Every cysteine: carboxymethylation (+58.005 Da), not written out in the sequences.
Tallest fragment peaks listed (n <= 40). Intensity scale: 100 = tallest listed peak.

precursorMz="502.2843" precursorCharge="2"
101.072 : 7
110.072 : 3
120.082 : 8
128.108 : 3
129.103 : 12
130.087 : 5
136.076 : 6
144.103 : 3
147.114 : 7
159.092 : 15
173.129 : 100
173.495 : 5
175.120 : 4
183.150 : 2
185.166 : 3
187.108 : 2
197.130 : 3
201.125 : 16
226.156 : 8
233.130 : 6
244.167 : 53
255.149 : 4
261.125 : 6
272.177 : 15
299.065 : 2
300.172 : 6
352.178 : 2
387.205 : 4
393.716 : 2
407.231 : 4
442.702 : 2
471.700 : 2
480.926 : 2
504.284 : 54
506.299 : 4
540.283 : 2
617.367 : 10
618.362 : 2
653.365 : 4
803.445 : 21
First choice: TVWIPYPK (99%)
Modifications: none
Formula: C51H74N10O11
Calculated mass: 1002.5539 Da
Matched intensity: 83%
Backbone bonds with an ion: 6 of 7
Peak assignments: 129.103 = y1-H2O, 130.087 = y1-NH3, 136.076 = imm(Y), 147.114 = y1, 159.092 = imm(W), 173.129 = a2, 201.125 = b2, 226.156 = y2-H2O, 233.130 = PY-CO internal, 244.167 = y2, 261.125 = PY internal, 272.177 = WI-CO internal, 300.172 = WI internal, 387.205 = b3, 393.716 = y6-NH3(2+), 407.231 = y3, 504.284 = y4, 617.367 = y5, 803.445 = y6

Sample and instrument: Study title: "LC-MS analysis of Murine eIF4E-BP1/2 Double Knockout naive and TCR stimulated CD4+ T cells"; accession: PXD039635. The sample was taken from Mus musculus. Protein digestion was performed with trypsin. For these measurements the instrument was Orbitrap Fusion.